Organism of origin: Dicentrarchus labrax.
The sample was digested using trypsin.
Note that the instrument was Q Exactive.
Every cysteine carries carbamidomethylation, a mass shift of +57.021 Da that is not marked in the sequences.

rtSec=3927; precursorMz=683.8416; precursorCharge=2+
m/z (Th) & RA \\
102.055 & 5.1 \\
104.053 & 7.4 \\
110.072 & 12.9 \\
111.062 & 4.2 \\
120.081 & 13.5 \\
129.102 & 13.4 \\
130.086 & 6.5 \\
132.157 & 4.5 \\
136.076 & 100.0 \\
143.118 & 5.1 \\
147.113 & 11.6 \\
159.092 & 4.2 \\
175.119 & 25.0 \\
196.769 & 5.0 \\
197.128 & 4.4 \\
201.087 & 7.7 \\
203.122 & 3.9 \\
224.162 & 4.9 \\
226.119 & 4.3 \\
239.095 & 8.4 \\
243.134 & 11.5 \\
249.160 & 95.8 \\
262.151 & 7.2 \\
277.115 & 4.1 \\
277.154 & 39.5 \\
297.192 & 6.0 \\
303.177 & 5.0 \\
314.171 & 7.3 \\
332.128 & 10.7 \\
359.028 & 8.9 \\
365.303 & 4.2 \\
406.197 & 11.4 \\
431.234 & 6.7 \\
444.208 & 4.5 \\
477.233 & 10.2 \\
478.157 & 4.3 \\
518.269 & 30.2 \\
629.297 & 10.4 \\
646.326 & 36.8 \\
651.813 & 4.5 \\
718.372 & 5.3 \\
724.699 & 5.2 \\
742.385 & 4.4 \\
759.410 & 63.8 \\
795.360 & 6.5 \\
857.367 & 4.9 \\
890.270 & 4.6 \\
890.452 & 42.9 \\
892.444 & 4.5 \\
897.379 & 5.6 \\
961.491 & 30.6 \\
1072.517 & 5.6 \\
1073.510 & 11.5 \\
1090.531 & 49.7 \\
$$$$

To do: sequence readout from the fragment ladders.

In neutral form, the 2+ precursor at m/z 683.8416 has a mass of 1365.669 Da.

y ladder from the C-terminus, baseline water + proton = 19.018:
y1 175.119: +156.101 = R
y2 303.177: +128.058 = Q
y3 431.234: +128.057 = Q
y4 518.269: +87.035 = S
y5 646.326: +128.057 = Q
y6 759.410: +113.084 = L/I
y7 890.452: +131.042 = M
y8 961.491: +71.039 = A
y9 1090.531: +129.040 = E
Taking the last y ion from MH+ leaves 276.14 = a gap consistent with L/I + Y

b ions, from the N-terminus, starting at a proton (1.007):
b2 277.154: +276.147 = a gap consistent with L/I + Y
b3 406.197: +129.043 = E
b4 477.233: +71.036 = A

What the steps support is (276.147 Da)EAMLQSQQR; they leave the rest open. Leu and Ile weigh the same, so both are written L.

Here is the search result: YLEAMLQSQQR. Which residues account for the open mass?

YL weighs 276.147, for the gap of 276.147.
The peptide's calculated mass is 1365.671 Da.

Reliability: 0.99
What each peak is:
102.06 Imm-E
104.05 Imm-M
136.08 Imm-Y
175.12 y1
201.09 internal-EA
243.13 internal-LE
249.16 a2
277.15 b2
303.18 y2
314.17 internal-LEA
332.13 internal-EAM
406.20 b3
431.23 y3
477.23 b4
518.27 y4
629.30 y5-NH3
646.33 y5
742.39 y6-NH3
759.41 y6
890.45 y7
961.49 y8
1072.52 y9-H2O
1073.51 y9-NH3
1090.53 y9